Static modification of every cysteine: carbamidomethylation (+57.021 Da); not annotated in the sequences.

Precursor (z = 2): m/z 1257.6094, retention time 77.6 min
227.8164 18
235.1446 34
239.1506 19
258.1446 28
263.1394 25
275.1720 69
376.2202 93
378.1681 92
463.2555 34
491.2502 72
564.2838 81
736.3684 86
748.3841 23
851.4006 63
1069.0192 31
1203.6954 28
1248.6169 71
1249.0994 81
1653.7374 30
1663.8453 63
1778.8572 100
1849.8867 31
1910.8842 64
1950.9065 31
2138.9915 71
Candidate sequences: {"YVDLISGISVRDETDDATGMTQK": 0.99}
Modified residues: none; Chemical formula: C105H172N28O41S; Precursor error: +3.5 ppm; Intensity explained: 97%; Bonds covered: 13 of 22; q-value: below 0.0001; Organism: Paracoccus denitrificans; Order taken from the database: Y1-V2, S6-G7, S9-R11, D12-D15, G19-M20, Q22-K23
Peak identities:
235.1446  a2
258.1446  y2-NH3
263.1394  b2
275.1720  y2
376.2202  y3
378.1681  b3
463.2555  a4
491.2502  b4
564.2838  y5
736.3684  y7
748.3841  b7
851.4006  y8
1069.0192  y20 2+
1203.6954  b11
1248.6169  precursor-H2O 2+
1249.0994  precursor-NH3 2+
1653.7374  y15
1663.8453  b15
1778.8572  b16
1849.8867  b17
1910.8842  y18
1950.9065  b18
2138.9915  b20

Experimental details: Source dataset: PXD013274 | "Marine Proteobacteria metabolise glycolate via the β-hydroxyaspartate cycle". The sample was obtained from Paracoccus denitrificans PD1222. The sample: strain: PD1222; material: cells; time: mid-exponential phase; extract: SDS lysate, tryptic peptides (SP3). Cleavage enzyme: trypsin. Instrument for these spectra: Q Exactive.